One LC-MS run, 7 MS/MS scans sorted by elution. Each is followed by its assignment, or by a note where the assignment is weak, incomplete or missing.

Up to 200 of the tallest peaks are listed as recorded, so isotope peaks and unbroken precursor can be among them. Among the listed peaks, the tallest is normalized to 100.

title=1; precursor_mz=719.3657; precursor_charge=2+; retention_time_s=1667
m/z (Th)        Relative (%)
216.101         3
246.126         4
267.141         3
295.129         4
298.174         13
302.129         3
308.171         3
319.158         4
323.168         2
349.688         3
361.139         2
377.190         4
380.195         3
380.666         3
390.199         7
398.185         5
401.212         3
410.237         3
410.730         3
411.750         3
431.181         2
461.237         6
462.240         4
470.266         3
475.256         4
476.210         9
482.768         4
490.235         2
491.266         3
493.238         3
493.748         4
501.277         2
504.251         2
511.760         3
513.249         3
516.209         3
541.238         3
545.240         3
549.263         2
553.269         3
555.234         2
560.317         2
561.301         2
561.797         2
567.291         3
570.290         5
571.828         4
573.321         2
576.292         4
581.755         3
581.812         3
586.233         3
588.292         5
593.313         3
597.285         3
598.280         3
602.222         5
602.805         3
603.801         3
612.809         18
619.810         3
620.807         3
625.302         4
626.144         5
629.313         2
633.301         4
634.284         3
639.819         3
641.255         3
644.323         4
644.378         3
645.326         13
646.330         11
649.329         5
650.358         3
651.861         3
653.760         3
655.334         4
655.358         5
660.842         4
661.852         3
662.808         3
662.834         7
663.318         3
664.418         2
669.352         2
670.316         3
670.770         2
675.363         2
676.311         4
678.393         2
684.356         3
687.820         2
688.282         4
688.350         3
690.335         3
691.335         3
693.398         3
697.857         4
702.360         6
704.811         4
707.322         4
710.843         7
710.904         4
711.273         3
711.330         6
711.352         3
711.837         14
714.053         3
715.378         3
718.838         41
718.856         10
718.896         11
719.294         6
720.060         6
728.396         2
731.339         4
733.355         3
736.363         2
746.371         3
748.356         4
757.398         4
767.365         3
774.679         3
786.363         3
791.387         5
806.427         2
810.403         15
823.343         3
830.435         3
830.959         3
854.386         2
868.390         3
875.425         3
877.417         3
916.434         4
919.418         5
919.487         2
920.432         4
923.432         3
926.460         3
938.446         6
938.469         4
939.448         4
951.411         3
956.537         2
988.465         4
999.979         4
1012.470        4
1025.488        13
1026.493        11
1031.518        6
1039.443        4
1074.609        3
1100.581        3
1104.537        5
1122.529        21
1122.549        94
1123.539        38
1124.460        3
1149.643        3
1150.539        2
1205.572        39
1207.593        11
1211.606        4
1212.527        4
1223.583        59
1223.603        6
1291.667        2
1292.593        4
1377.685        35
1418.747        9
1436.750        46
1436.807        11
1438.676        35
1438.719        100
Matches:
* ITTPSQYSVAAN[Deamidated]GK (speculative, 35%)
* something unlisted (fair, 65%)
Neutral mass: 1436.717 Da
What each peak is: y3 +N[Deamidated]GK = 319.158 | y4 +A = 390.199 | y5 +A = 461.237 | y8 +YSV = 810.403 | y9 +Q = 938.469 | y10 +S = 1025.488 | y10(2+) = 513.249 | y11 +P = 1122.549 | y12 +T = 1223.583 | y13(2+) +T = 662.834 | b7 = 791.387 | y3-NH3 = 302.129 | y10-H2O(2+) = 504.251 | y11-H2O = 1104.537 | y11-NH3(2+) = 553.269 | y12-H2O = 1205.572 | b3-H2O = 298.174 | b10-NH3 = 1031.518 | p-NH3(2+) = 710.843 | y5 iso1 = 462.240 | y10 iso1 = 1026.493

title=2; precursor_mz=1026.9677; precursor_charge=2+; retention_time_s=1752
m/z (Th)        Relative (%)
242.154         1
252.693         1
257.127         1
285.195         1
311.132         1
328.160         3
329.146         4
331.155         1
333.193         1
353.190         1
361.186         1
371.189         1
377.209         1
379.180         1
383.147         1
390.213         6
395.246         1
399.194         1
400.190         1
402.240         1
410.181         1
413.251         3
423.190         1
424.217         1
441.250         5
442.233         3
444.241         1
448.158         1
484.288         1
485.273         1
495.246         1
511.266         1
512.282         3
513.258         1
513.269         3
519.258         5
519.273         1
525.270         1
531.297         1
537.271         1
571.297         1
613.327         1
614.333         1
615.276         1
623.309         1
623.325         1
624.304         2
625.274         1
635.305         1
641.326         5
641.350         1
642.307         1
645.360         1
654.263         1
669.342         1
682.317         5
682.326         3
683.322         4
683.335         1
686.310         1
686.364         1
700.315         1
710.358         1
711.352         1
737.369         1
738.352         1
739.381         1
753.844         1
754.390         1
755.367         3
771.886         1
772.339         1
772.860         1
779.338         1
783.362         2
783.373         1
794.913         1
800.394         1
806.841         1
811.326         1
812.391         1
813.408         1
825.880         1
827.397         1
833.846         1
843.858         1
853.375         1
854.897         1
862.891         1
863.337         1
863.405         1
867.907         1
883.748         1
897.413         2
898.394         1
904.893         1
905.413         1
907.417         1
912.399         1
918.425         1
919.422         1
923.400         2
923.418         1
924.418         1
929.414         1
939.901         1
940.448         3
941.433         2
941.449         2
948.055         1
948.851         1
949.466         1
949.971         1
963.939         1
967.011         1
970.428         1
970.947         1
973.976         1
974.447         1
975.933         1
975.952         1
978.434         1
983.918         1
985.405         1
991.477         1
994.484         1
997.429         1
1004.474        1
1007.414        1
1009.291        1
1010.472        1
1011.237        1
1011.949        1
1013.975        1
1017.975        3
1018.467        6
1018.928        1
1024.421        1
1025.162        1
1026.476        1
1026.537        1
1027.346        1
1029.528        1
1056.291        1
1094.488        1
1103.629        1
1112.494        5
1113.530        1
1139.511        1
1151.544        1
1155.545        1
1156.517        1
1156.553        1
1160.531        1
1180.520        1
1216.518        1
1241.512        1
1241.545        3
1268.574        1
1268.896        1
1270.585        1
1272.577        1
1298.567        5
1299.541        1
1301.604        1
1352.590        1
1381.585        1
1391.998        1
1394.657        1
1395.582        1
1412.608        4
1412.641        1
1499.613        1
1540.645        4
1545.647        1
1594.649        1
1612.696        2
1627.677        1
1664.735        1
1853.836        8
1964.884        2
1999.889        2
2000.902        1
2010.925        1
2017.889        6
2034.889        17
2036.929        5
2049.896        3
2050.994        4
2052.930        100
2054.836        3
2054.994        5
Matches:
* AQQIAQ[Deamidated]NGESQNTYEGWK (tentative, 50%)
* AQQ[Deamidated]IAQNGESQNTYEGWK (tentative, 40%)
Localization is not certain.
Neutral mass: 2051.921 Da
What each peak is (top candidate): y2 +WK = 333.193 | y3 +G = 390.213 | y4 +E = 519.258 | y5 +Y = 682.317 | y6 +T = 783.362 | y7 +N = 897.413 | y9 +SQ = 1112.494 | y10 +E = 1241.545 | y11 +G = 1298.567 | y12 +N = 1412.608 | y14 +AQ[Deamidated] = 1612.696 | y14(2+) = 806.841 | y16 +QI = 1853.836 | b3 +AQQ = 328.160 | b4 +I = 441.250 | b5 +A = 512.282 | b6 +Q[Deamidated] = 641.326 | b7 +N = 755.367 | b8 +G = 812.391 | b9 +E = 941.433 | b11 +SQ = 1156.517 | b12 +N = 1270.585 | y9-H2O = 1094.488 | y12-NH3 = 1395.582 | y16-H2O(2+) = 918.425 | y17-NH3 = 1964.884 | b3-NH3 = 311.132 | b4-NH3 = 424.217 | b6-H2O = 623.309 | b6-NH3 = 624.304 | b7-H2O = 737.369 | b7-NH3 = 738.352 | b9-H2O = 923.418 | b11-NH3 = 1139.511 | a4 = 413.251 | a5 = 484.288 | a6 = 613.327 | p-H2O(2+) = 1017.975 | p-NH3(2+) = 1018.467 | p = 2052.930 | internal-QIAQ[Deamidated] = 442.233 | y5 iso1 = 683.322 | b9-H2O iso1 = 924.418

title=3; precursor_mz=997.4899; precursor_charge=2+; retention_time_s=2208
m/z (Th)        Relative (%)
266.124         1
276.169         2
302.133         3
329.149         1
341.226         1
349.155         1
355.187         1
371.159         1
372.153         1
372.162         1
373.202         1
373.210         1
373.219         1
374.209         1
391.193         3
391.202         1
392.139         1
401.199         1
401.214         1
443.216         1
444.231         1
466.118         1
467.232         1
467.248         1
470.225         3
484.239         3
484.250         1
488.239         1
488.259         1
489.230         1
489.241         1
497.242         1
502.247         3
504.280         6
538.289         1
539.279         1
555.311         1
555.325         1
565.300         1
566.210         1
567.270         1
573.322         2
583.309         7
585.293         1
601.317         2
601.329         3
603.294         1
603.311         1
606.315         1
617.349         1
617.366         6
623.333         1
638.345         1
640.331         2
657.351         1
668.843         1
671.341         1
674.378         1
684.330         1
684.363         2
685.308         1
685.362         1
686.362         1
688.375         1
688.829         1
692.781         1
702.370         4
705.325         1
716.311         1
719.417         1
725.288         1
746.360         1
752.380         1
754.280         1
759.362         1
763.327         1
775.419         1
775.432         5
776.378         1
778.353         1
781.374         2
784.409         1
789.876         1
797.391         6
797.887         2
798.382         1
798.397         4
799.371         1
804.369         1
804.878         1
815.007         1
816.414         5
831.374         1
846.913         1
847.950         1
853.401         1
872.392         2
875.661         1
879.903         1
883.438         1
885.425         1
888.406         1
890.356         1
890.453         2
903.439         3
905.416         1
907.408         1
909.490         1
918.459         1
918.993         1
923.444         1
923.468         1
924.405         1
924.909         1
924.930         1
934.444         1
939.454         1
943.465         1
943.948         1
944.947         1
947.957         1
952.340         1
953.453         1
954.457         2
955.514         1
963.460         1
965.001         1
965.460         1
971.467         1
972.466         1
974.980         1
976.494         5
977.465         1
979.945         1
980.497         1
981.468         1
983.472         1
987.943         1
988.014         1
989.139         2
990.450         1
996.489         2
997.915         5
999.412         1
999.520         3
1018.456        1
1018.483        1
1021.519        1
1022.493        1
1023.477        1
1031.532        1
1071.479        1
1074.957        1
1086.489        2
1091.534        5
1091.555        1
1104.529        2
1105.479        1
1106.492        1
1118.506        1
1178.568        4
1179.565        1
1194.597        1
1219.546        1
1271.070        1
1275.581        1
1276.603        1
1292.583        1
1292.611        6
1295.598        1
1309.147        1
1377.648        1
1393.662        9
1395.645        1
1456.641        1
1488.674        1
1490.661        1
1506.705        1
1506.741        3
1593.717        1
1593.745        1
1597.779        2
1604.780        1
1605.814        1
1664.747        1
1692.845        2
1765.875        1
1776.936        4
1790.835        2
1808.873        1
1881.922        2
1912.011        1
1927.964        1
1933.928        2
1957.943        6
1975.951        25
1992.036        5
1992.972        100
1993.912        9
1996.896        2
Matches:
* VSDVSLTNSNSN[Deamidated]GTLIDTR (good, 95%)
Organism: Chryseobacterium nematophagum | Neutral mass: 1992.965 Da
What each peak is: y2 +TR = 276.169 | y3 +D = 391.193 | y4 +I = 504.280 | y5 +L = 617.366 | y7 +GT = 775.432 | y8 +N[Deamidated] = 890.453 | y10 +NS = 1091.534 | y11 +S = 1178.568 | y12 +N = 1292.611 | y13 +T = 1393.662 | y14 +L = 1506.741 | y15(2+) +S = 797.391 | y16 +V = 1692.845 | y18(2+) +SD = 947.957 | b3 +VSD = 302.133 | b4 +V = 401.199 | b5 +S = 488.239 | b6 +L = 601.317 | b7 +T = 702.370 | b8 +N = 816.414 | b9 +S = 903.439 | b11 +NS = 1104.529 | b12 +N[Deamidated] = 1219.546 | y12-NH3 = 1275.581 | y13-NH3(2+) = 688.829 | y17-NH3 = 1790.835 | y18-NH3(2+) = 939.454 | b5-H2O = 470.225 | b6-H2O = 583.309 | b7-H2O = 684.363 | b9-H2O = 885.425 | a4 = 373.210 | a6 = 573.322 | a7 = 674.378 | b5 iso1 = 489.241 | b7-H2O iso1 = 685.362 | b7-H2O iso2 = 686.362 | y15(2+) iso1 = 797.887 | y15(2+) iso2 = 798.382 | y11 iso1 = 1179.565

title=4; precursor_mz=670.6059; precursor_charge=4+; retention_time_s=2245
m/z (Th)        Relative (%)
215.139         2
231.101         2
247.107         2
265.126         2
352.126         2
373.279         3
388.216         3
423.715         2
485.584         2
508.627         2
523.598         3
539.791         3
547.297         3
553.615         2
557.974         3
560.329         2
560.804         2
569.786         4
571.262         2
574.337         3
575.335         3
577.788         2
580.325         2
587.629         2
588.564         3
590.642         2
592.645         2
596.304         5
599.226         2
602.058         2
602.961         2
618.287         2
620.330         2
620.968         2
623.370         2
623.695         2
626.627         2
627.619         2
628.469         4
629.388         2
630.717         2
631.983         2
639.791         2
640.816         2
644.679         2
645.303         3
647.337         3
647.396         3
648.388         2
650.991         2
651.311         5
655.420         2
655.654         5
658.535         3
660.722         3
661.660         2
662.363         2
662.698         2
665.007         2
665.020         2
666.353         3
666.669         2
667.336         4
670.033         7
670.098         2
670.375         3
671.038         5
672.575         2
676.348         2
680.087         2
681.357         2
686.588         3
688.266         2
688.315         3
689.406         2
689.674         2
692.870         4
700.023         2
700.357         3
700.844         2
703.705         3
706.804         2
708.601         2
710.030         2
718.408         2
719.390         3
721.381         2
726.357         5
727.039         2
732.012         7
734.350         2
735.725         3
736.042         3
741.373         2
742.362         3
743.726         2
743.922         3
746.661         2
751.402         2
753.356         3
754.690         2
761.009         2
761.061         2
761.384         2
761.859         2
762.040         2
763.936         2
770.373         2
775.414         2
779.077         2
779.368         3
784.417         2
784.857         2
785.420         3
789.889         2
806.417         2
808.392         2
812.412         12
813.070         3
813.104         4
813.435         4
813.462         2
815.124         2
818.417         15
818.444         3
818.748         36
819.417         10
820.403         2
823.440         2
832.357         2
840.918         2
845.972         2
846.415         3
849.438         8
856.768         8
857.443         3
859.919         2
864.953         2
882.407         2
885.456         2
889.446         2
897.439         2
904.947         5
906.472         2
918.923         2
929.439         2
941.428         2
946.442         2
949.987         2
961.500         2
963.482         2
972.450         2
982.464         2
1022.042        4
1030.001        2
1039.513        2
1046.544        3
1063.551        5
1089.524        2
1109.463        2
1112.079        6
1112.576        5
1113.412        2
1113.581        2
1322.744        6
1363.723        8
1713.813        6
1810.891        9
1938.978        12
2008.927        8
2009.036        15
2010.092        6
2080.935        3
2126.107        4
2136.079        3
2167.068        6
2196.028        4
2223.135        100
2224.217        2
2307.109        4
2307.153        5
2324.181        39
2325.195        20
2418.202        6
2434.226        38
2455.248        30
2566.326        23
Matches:
* LIETPSVKDEMNGTFRVN[Deamidated]HHLLK (tentative, 40%)
* LIETPSVKDEMN[Deamidated]GTFRVNHHLLK (speculative, 5%)
* something unlisted (tentative, 55%)
Localization is not certain.
Neutral mass: 2678.394 Da
What each peak is (top candidate): y3 +LLK = 373.279 | y5 +HH = 647.396 | y11 = 1322.744 | y13(2+) +MN = 784.417 | y16(3+) +KDE = 647.337 | y18 +SV = 2126.107 | y18(2+) = 1063.551 | y19 +P = 2223.135 | y19(2+) = 1112.079 | y20 +T = 2324.181 | y20(3+) = 775.414 | y21(3+) +E = 818.417 | y22 +I = 2566.326 | b20 = 2307.109 | y9-NH3(2+) = 574.337 | y15-H2O(2+) = 897.439 | y16-H2O(2+) = 961.500 | y20-NH3 = 2307.153 | p-NH3(4+) = 666.353 | y21(3+) iso1 = 818.748 | y19(2+) iso1 = 1112.576 | y20 iso1 = 2325.195

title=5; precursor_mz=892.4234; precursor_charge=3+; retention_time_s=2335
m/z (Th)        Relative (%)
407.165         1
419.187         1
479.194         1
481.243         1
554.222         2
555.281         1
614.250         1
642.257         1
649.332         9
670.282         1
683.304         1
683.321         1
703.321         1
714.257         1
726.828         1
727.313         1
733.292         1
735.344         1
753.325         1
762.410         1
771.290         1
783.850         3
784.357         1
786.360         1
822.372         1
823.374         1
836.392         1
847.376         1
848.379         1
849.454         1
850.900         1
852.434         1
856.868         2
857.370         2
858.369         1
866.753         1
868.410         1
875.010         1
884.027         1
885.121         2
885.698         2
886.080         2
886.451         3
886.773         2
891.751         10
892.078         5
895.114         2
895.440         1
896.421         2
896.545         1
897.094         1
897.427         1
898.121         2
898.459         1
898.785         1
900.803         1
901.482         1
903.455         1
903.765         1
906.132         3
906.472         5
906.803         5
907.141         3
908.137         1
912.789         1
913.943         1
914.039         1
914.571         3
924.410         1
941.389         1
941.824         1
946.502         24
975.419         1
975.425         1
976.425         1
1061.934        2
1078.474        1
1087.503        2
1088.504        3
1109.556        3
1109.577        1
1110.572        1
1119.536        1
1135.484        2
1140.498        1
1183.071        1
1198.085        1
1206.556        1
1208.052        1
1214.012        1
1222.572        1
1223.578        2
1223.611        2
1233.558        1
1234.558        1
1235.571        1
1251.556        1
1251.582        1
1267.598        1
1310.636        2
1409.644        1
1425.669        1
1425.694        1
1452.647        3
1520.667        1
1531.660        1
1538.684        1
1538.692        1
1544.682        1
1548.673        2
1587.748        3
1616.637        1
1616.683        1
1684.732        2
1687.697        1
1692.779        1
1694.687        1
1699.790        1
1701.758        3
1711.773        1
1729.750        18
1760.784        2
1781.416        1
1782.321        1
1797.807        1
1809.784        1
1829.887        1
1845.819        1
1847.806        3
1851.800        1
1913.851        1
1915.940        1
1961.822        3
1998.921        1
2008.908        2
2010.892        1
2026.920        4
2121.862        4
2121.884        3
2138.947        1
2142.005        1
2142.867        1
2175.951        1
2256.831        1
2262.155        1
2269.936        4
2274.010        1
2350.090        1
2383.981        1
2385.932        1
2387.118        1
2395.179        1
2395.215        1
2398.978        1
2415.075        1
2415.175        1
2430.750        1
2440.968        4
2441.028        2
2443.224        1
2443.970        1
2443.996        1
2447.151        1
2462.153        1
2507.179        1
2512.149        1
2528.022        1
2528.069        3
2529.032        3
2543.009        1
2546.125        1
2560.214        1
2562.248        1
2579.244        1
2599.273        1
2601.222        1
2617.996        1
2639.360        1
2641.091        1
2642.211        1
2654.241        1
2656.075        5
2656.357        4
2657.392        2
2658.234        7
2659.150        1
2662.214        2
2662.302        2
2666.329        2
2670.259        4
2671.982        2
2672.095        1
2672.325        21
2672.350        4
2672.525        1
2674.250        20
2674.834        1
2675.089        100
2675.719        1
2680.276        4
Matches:
* TC[Carbamidomethyl]NKN[Deamidated]NIEIYNSNYPSLPAGYGGK (speculative, 30%)
* TC[Carbamidomethyl]N[Deamidated]KNNIEIYNSNYPSLPAGYGGK (speculative, 30%)
* TC[Carbamidomethyl]NKNN[Deamidated]IEIYNSNYPSLPAGYGGK (speculative, 30%)
* something unlisted (speculative, 10%)
Localization is not certain.
Organism: Chryseobacterium nematophagum | Neutral mass: 2674.248 Da
What each peak is (top candidate): y5 = 481.243 | y7 +PA = 649.332 | y8 +L = 762.410 | y9 +S = 849.454 | y10 +P = 946.502 | y11 +Y = 1109.556 | y11(2+) = 555.281 | y12 +N = 1223.611 | y13 +S = 1310.636 | y15 +YN = 1587.748 | y17 +EI = 1829.887 | b6 = 733.292 | b8 +IE = 975.419 | b9 +I = 1088.504 | b10 +Y = 1251.582 | b11(2+) +N = 683.304 | b12 +S = 1452.647 | b12(2+) = 726.828 | b13(2+) +N = 783.850 | b14 +Y = 1729.750 | b16 +PS = 1913.851 | b17 +L = 2026.920 | b21 = 2415.075 | b21(2+) = 1208.052 | b10-H2O = 1233.558 | b13-H2O = 1548.673 | b14-NH3(2+) = 856.868 | b15-NH3 = 1809.784 | b17-H2O = 2008.908 | a10 = 1223.578 | a14 = 1701.758 | a17 = 1998.921 | a21 = 2387.118 | b13(2+) iso1 = 784.357 | b14-NH3(2+) iso1 = 857.370 | b8 iso1 = 976.425 | b10-H2O iso1 = 1234.558 | b10-H2O iso2 = 1235.571

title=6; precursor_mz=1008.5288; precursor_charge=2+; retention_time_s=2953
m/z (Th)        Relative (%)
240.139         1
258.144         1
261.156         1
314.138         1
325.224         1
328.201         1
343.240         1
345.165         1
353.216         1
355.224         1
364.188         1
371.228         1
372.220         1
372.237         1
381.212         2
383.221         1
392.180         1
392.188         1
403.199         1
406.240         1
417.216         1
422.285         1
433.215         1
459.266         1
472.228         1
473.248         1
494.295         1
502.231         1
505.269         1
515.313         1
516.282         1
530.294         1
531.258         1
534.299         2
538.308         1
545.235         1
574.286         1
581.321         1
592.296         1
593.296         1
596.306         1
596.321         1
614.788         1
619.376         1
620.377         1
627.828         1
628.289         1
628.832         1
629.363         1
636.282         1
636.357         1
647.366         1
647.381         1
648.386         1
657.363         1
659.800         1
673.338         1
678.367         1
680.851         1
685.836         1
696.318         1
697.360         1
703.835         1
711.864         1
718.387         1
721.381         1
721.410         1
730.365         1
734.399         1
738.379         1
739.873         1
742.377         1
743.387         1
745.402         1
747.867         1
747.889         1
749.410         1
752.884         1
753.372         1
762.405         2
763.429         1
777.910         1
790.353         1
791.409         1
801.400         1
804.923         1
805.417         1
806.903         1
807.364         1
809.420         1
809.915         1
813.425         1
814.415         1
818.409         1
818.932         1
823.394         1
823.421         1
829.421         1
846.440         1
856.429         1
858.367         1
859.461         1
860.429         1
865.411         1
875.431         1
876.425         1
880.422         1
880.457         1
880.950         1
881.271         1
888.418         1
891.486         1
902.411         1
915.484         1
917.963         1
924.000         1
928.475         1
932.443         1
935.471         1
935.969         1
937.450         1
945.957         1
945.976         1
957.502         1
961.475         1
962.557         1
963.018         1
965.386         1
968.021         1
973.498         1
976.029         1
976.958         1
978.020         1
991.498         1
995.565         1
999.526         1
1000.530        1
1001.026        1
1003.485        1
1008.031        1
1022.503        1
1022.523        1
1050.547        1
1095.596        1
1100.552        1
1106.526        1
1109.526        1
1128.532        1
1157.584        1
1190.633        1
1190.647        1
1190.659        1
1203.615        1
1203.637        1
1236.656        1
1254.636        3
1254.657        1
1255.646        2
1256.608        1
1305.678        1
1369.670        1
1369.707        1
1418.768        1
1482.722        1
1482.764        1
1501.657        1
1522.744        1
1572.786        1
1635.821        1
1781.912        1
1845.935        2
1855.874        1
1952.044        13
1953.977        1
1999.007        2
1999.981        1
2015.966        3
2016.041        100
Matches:
* AVSIYLN[Deamidated]PTKDAM[Oxidation]TIFSK (good, 90%)
Organism: Chryseobacterium nematophagum | Neutral mass: 2015.043 Da
What each peak is: y3 +FSK = 381.212 | y4 +I = 494.295 | y6 +M[Oxidation]T = 742.377 | y7 +A = 813.425 | y10 +TKD = 1157.584 | y11 +P = 1254.636 | y11(2+) = 627.828 | y12 +N[Deamidated] = 1369.670 | y13 +L = 1482.764 | y14(2+) +Y = 823.421 | y16 +SI = 1845.935 | b3 +AVS = 258.144 | b4 +I = 371.228 | b5 +Y = 534.299 | b6 +L = 647.381 | b7 +N[Deamidated] = 762.405 | b8 +P = 859.461 | b11 +TKD = 1203.615 | b14 +AM[Oxidation]T = 1522.744 | b15 +I = 1635.821 | b15(2+) = 818.409 | b17(2+) +FS = 935.471 | y3-NH3 = 364.188 | y11-CH4SO = 1190.647 | y14-CH4SO(2+) = 791.409 | y14-H2O(2+) = 814.415 | b4-H2O = 353.216 | b5-H2O = 516.282 | b6-H2O = 629.363 | b14-H2O(2+) = 752.884 | b14-NH3(2+) = 753.372 | b15-H2O(2+) = 809.420 | b15-NH3(2+) = 809.915 | a6 = 619.376 | p-H2O(2+) = 999.526 | p = 2016.041 | y6 iso1 = 743.387 | b17(2+) iso1 = 935.969 | y11 iso1 = 1255.646

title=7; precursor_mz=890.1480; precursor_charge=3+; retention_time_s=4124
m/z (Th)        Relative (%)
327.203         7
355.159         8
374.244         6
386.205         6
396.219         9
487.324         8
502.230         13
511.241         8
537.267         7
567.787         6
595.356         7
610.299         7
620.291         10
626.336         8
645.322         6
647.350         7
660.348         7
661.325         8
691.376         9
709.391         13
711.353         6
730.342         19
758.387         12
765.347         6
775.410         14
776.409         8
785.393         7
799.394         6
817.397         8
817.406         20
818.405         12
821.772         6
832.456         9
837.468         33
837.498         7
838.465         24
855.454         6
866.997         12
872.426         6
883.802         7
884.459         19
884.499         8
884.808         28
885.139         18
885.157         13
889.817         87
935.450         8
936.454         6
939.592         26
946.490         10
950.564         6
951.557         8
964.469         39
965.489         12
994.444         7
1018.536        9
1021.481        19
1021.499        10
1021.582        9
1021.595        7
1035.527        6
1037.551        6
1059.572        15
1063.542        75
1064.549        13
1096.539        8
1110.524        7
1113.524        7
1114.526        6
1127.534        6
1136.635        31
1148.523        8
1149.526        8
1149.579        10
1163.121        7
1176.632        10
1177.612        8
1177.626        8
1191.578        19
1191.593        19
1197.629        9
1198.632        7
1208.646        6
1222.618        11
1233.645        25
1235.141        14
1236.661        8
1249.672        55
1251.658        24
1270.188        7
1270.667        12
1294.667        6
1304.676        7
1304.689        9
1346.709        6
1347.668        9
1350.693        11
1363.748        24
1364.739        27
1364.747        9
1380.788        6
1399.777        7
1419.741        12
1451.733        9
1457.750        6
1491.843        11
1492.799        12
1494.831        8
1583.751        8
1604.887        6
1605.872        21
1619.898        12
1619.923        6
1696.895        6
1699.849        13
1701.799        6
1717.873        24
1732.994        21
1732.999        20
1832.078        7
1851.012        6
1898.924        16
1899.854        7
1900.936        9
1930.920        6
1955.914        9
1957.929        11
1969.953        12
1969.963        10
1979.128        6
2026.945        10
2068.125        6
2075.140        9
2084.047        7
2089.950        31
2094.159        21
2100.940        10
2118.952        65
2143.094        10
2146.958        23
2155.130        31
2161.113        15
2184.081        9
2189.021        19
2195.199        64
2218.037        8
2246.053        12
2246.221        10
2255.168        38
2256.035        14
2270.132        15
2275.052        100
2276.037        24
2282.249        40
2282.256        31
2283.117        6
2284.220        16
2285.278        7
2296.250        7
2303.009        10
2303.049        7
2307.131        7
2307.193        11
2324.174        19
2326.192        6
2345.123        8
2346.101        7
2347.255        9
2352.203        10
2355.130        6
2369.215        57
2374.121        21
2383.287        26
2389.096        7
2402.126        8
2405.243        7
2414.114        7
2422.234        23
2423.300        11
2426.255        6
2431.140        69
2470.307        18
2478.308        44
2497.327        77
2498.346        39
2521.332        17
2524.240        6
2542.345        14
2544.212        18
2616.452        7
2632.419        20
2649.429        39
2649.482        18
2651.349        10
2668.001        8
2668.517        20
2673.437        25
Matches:
* KAVNTSTDFVIQLDN[Deamidated]AIKNSYVVK (good, 85%)
* something unlisted (speculative, 15%)
Neutral mass: 2667.422 Da
What each peak is: y6 = 709.391 | y8 +IK = 950.564 | y9 +A = 1021.595 | y10 +N[Deamidated] = 1136.635 | y11 +D = 1251.658 | y11(2+) = 626.336 | y12 +L = 1364.739 | y13 +Q = 1492.799 | y14 +I = 1605.872 | y19 = 2155.130 | y22(2+) +VNT = 1235.141 | y23(2+) +A = 1270.667 | b8 = 817.406 | b9 +F = 964.469 | b10 +V = 1063.542 | b11 +I = 1176.632 | b12 +Q = 1304.689 | b19(2+) = 1037.551 | b20 +S = 2161.113 | b21 +Y = 2324.174 | y6-H2O = 691.376 | y11-H2O = 1233.645 | y21-H2O = 2352.203 | b4-NH3 = 396.219 | b8-H2O = 799.394 | b14-NH3(2+) = 758.387 | b20-H2O = 2143.094 | b21-NH3 = 2307.131 | b22-H2O = 2405.243 | p-NH3(3+) = 884.459 | internal-AVNT = 386.205 | b8 iso1 = 818.405 | b10 iso1 = 1064.549 | b11 iso1 = 1177.626

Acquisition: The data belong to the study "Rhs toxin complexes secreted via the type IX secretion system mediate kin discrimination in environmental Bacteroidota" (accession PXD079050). Taxon: Chryseobacterium nematophagum. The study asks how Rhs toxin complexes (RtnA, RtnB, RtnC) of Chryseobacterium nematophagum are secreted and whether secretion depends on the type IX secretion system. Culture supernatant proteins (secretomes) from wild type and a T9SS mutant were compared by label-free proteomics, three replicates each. Conditions of this sample: material: culture supernatant (secreted proteins); genotype: wild type; time: overnight culture; extract: TCA precipitation. The protein sample was treated with trypsin for digestion. MS instrument: timsTOF HT.